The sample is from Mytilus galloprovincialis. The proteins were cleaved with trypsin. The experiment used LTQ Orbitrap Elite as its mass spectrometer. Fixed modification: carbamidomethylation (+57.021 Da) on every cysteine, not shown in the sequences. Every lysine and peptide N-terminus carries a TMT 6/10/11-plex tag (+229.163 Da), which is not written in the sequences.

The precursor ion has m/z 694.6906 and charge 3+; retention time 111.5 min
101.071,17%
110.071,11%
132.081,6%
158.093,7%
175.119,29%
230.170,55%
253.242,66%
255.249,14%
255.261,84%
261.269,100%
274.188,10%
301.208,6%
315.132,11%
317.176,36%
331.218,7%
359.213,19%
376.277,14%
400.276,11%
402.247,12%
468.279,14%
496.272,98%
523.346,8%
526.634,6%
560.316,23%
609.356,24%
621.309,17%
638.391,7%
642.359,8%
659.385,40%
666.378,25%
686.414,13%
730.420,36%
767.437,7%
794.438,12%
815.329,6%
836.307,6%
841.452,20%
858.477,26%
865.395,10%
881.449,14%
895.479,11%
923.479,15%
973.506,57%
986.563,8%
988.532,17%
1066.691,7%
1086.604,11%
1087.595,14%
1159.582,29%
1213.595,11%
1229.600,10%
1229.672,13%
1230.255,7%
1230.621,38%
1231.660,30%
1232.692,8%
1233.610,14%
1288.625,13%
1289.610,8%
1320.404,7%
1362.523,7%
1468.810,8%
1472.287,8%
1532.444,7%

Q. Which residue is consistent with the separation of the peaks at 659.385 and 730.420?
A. It works out to 71.035, which fits alanine (A) (residue mass 71.037).

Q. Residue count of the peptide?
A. 16 amino acid residues.

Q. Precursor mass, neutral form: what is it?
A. 2081.050 Da, which is the difference m/z − 1.00728 multiplied by 3.

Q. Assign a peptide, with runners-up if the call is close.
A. EHIGQEWDQAVNTAVR, 99%

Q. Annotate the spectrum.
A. 101.071 = Q immonium; 110.071 = H immonium; 158.093 = y1-NH3; 175.119 = y1; 230.170 = intact tag; 274.188 = y2; 315.132 = internal GQE; 331.218 = a1; 359.213 = b1; 468.279 = a2; 496.272 = b2; 560.316 = y5; 609.356 = b3; 642.359 = y6-NH3; 659.385 = y6; 666.378 = b4; 730.420 = y7; 794.438 = b5; 841.452 = y8-NH3; 858.477 = y8; 895.479 = a6; 923.479 = b6; 973.506 = y9; 1159.582 = y10; 1288.625 = y11

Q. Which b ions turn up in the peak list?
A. b1, b2, b3, b4, b5 and b6.

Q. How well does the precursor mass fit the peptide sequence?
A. Referenced to the computed m/z of 694.6904, the error is +0.3 ppm.